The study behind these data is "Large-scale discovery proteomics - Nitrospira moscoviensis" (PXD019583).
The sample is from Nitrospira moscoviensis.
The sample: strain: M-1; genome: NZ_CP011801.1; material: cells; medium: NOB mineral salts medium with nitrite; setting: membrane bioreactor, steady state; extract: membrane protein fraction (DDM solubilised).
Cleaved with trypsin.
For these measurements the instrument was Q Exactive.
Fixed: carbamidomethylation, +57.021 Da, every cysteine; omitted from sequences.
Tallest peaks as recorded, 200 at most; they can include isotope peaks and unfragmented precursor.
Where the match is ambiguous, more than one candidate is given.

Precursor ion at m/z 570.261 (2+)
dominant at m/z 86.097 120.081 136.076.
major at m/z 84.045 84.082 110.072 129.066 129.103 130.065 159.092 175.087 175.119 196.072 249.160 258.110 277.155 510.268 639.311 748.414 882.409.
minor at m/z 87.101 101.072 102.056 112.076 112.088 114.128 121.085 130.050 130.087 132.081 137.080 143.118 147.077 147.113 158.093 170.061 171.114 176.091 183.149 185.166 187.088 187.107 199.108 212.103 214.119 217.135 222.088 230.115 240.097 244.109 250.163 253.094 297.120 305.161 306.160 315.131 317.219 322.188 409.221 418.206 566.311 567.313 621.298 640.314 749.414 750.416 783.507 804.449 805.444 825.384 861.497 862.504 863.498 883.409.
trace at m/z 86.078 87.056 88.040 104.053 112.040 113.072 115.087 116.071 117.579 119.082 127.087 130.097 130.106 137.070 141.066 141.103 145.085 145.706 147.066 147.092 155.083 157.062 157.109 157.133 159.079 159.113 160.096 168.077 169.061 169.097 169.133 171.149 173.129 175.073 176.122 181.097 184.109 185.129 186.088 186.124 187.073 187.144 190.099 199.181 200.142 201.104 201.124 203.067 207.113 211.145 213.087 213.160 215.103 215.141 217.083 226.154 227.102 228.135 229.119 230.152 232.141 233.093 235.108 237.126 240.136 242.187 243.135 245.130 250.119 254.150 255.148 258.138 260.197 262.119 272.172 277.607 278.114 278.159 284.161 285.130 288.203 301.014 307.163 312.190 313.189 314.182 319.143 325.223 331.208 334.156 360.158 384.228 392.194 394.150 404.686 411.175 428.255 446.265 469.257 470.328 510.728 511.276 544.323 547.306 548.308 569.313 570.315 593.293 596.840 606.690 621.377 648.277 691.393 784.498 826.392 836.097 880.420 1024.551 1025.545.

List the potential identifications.
[Formyl]-TQGWETSFR
Certainty: 0.90

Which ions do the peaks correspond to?
84.05 imm. E-H2O
101.07 imm. Q
102.06 a1
112.09 imm. R-NH3
120.08 imm. F
121.09 imm. F iso1
130.05 b1
157.11 y1-H2O
158.09 y1-NH3
159.09 imm. W
160.10 imm. W iso1
175.12 y1
176.12 y1 iso1
230.12 a2
240.10 b2-H2O
258.11 b2
297.12 b3-H2O
305.16 y2-NH3
315.13 b3
322.19 y2
392.19 y3-NH3
404.69 y6-NH3^2
409.22 y3
510.27 y4
511.28 y4 iso1
621.30 y5-H2O
639.31 y5
640.31 y5 iso1
825.38 y6
826.39 y6 iso1
882.41 y7
883.41 y7 iso1

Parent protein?
Putative Vitamin B12 transporter BtuB (NITMOv2_1830, A0A0K2GBC1), residues 537 to 545.

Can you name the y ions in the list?
y1, y2, y3, y4, y5, y6 and y7.